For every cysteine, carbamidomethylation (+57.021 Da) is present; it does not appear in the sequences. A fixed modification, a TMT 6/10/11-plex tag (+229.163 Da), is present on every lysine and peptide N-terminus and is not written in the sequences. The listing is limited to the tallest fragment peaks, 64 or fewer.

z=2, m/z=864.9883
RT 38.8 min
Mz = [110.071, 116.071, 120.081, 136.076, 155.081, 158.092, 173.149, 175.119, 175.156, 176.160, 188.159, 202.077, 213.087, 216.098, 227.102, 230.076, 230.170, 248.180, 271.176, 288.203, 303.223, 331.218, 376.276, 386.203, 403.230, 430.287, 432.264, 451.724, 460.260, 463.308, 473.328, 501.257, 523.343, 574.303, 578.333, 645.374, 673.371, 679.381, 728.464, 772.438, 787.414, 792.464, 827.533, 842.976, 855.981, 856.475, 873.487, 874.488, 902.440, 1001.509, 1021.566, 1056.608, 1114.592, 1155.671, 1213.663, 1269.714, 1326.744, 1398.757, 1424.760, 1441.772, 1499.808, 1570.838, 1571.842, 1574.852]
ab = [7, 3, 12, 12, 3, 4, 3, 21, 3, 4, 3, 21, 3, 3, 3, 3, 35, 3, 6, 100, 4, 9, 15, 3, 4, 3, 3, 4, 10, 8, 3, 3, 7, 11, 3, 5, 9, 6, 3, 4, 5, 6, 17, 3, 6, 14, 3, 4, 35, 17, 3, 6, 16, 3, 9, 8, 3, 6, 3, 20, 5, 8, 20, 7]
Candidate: TDNINDVLVLDLR [near certain]
PTMs: only the fixed ones; Monoisotopic mass: 1727.9621 Da; Cleavages seen: 10 of 12; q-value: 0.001; Stretches of unproven order: D2-I4
Interpreted peaks:
* 158.092 = y1-NH3
* 175.119 = y1
* 230.076 = internal-DN
* 230.170 = tag ion
* 271.176 = y2-NH3
* 288.203 = y2
* 303.223 = a1
* 331.218 = b1
* 386.203 = y3-NH3
* 403.230 = y3
* 645.374 = a4
* 673.371 = b4
* 728.464 = y6
* 787.414 = b5
* 827.533 = y7
* 855.981 = parent-H2O²⁺
* 856.475 = parent-NH3²⁺
* 902.440 = b6
* 1001.509 = b7
* 1056.608 = y9
* 1114.592 = b8
* 1213.663 = b9
* 1326.744 = b10
* 1398.757 = y12
* 1441.772 = b11

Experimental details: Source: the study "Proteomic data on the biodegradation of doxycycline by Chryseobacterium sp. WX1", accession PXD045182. The sample material stems from Chryseobacterium sp. P567. Proteolysis: trypsin. Instrument and fragmentation method: Orbitrap Exploris 480, HCD.